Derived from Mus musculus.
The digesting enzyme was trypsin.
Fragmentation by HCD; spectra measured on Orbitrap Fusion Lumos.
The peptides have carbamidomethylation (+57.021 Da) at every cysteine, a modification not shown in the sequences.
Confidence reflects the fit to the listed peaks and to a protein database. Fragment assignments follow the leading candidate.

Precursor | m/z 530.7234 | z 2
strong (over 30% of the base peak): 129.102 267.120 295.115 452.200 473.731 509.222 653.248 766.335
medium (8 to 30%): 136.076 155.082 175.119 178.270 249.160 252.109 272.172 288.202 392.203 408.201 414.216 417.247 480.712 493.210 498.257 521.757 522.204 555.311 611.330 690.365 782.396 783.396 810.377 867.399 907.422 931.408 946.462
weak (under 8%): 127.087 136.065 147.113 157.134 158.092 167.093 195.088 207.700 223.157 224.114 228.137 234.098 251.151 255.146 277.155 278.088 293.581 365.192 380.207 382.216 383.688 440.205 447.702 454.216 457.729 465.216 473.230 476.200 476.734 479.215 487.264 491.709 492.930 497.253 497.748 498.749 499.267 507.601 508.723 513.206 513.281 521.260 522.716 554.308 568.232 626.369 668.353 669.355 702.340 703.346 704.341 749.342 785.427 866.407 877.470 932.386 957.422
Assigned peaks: 175.119 [y1 +R]; 653.248 [y5]; 766.335 [y6 +L]; 452.200 [y7++ +H]; 480.712 [y8++ +G]; 295.115 [b3 +[+43.0058]-GGH]; 408.201 [b4 +L]; 568.232 [b5 +C]; 158.092 [y1-NH3]; 267.120 [a3]; 380.207 [a4]
Peptide call: [+43.0058]-GGHLCSCAR [highly likely]
Mods: carbamylation on the N-terminus | Molecular formula: C39H65N17O14S2 | Explained intensity: 33% | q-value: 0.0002 | Precursor neutral mass: 1059.432 Da | Residues the ladder does not order: S6-A8